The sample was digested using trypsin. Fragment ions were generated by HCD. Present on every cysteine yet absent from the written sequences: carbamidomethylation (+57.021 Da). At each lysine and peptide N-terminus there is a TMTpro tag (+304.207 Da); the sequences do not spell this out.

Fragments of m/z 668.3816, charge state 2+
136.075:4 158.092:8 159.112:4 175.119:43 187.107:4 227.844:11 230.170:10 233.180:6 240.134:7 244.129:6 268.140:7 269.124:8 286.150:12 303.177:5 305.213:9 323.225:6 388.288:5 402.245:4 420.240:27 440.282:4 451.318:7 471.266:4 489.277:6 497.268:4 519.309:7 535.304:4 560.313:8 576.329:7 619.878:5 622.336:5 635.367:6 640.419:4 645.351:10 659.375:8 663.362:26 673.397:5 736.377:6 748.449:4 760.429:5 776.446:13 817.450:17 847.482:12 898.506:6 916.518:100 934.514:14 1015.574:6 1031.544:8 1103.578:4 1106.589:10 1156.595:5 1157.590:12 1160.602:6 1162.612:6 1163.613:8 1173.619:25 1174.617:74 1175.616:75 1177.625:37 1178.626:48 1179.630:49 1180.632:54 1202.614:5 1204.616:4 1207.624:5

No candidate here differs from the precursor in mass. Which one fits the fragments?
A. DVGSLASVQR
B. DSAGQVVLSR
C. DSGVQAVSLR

A - DVGSLASVQR.

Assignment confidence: 0.99
Fragment ions: 175.119: y1, 303.177: y2, 402.245: y3, 489.277: y4, 560.313: y5, 673.397: y6, 760.429: y7, 817.450: y8, 916.518: y9, 420.240: b1, 519.309: b2, 576.329: b3, 663.362: b4, 776.446: b5, 847.482: b6, 934.514: b7, 158.092: y1-NH3, 286.150: y2-NH3, 471.266: y4-H2O, 898.506: y9-H2O, 645.351: b4-H2O, 1015.574: b8-H2O, 635.367: a4, 748.449: a5, 659.375: parent-H2O++, 244.129: int VGS, 305.213: whole tag